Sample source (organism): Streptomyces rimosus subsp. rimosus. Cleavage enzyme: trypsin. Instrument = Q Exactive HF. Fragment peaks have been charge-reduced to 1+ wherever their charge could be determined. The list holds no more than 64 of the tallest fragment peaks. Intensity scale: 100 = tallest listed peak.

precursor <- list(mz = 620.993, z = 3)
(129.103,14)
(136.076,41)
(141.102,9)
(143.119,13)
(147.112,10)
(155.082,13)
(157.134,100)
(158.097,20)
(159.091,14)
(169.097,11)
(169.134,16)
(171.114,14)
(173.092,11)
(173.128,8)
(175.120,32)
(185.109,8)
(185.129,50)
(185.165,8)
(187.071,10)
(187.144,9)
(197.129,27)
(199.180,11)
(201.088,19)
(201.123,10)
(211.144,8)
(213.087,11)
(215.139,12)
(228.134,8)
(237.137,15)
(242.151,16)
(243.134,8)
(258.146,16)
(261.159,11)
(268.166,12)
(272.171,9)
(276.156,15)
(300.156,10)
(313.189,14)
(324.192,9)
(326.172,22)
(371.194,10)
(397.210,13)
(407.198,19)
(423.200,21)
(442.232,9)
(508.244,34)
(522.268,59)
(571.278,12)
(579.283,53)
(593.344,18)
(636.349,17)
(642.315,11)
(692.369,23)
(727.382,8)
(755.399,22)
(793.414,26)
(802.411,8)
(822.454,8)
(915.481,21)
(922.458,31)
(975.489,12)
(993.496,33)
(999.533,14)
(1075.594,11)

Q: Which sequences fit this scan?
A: AIAGIEAELAETLATMEK
Confidence: almost certain

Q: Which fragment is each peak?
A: 147.112 y1; 276.156 y2; 407.198 y3; 508.244 y4; 579.283 y5; 692.369 y6; 793.414 y7; 397.210 y7²⁺; 922.458 y8; 993.496 y9; 185.129 b2; 313.189 b4; 755.399 b8; 129.103 y1-H2O; 258.146 y2-H2O; 975.489 y9-H2O; 157.134 a2; 143.119 GI-CO internal; 155.082 AT-H2O internal; 171.114 GI internal; 173.092 AT internal; 187.144 TL-CO internal; 197.129 TL-H2O internal; 201.088 EA internal; 215.139 TL internal; 242.151 IAG internal; 243.134 IE internal; 300.156 GIE internal; 371.194 AGIE internal

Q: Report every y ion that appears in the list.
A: y1, y2, y3, y4, y5, y6, y7, y8 and y9.

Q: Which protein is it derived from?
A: UvrABC system protein B (uvrB, A0ABY3Z926), residues 296 to 313.